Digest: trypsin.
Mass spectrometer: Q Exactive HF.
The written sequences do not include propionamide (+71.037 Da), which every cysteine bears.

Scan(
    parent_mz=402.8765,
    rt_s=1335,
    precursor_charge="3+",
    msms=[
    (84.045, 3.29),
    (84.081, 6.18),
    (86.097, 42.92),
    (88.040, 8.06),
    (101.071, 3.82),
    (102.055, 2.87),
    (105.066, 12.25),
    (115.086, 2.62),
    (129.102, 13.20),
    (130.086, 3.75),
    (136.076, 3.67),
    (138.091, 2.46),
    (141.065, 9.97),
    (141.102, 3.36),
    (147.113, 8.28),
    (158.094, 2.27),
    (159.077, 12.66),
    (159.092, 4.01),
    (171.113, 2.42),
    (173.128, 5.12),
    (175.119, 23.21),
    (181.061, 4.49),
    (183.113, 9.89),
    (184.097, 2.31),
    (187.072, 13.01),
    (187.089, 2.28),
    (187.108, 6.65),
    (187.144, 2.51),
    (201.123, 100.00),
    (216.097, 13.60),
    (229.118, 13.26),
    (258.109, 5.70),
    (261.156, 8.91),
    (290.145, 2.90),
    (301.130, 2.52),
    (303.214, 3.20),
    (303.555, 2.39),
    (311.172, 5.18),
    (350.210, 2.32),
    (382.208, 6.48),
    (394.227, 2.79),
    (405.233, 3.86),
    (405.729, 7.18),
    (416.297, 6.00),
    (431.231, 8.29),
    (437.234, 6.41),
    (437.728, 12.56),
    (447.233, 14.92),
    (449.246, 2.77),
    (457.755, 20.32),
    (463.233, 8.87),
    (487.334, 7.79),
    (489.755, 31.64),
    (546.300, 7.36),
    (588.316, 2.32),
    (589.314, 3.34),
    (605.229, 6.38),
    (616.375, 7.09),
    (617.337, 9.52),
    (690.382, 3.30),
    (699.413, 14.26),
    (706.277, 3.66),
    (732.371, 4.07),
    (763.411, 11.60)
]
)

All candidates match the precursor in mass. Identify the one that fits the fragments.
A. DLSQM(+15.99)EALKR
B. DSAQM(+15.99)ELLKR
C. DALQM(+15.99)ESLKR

A
Ion types: b and y; matched: 10 for A, 4 for B and 5 for C.

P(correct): 0.99
Fragment assignments: 201.123 a2, 86.097 Imm-L/I, 489.755 y8^2, 175.119 y1, 457.755 y8-64^2, 699.413 y6-64, 216.097 int. SQ, 229.118 b2, 437.728 y7-17^2, 763.411 y6, 88.040 a1, 487.334 y4, 546.300 y9^2, 616.375 y5, 382.208 y6^2, 437.234 y7-18^2, 84.081 Imm-K-17, 416.297 y3, 101.071 Imm-Q, 84.045 Imm-E-18, 303.214 y2, 102.055 Imm-E, 350.210 y6-64^2, 158.094 y1-17
Probable second peptide in the scan: ADAVWNK/2 at m/z 402.21, with 147.113 y1, 187.072 b2, 258.109 b3, 261.156 y2, 447.233 y3, 617.337 y5, 732.371 y6